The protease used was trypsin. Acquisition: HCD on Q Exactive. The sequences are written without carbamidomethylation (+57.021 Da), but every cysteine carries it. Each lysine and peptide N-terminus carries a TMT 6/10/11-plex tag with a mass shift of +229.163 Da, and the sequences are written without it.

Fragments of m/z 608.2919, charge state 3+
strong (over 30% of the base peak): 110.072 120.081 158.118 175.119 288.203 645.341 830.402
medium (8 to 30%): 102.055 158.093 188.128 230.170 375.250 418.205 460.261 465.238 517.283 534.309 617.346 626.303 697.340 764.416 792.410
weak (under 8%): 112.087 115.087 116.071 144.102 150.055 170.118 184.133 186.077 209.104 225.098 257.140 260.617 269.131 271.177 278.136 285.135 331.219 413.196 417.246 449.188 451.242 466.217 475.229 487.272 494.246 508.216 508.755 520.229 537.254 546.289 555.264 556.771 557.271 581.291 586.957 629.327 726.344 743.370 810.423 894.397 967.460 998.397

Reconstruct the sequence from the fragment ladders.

The precursor, m/z 608.2919 with charge state 3+, has neutral mass 1821.854 Da.

y ladder from the C-terminus, baseline water + proton = 19.018:
y1 175.119: +156.101 = R
y2 288.203: +113.084 = L/I
y3 417.246: +129.043 = E
y4 546.289: +129.043 = E
y(n) 894.397: +348.108 = residues not identified by this step
Last y ion to whole peptide (MH+): 928.46 = residues not identified by this step

b series, N-terminal end first, starting from the mass of a proton (1.007):
b1 331.219: +330.212 = T with the terminal +229.16
b2 460.261: +129.042 = E
b3 517.283: +57.022 = G
b4 645.341: +128.058 = Q
b5 792.410: +147.069 = F

The complement of y 894.397 lies 137.06 from b 792.410: H

Together the steps give TEGQFH[gap 348.108]EELR, with each open stretch written as its mass. I and L are not distinguished.

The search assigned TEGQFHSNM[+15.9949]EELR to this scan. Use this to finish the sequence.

The gap of 348.108 is SNM[+15.9949], calculated 348.110.
Peptide mass: 1821.852 Da (calculated).

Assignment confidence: 0.99
Peaks accounted for: 102.055 imm. E, 110.072 imm. H, 112.087 imm. R-NH3, 120.081 imm. F, 158.093 y1-NH3, 175.119 y1, 225.098 int HS, 230.170 intact tag, 257.140 int FH-CO, 271.177 y2-NH3, 285.135 int FH, 288.203 y2, 331.219 b1, 413.196 int QFH, 417.246 y3, 460.261 b2, 465.238 b6^2, 508.755 b7^2, 517.283 b3, 546.289 y4, 556.771 b8-H2O^2, 557.271 b8-H2O^2 13C, 586.957 prec-CH4SO^3, 617.346 a4, 629.327 y5-CH4SO, 645.341 b4, 743.370 y6-CH4SO, 764.416 a5, 792.410 b5, 830.402 y7-CH4SO, 894.397 y7, 967.460 y8-CH4SO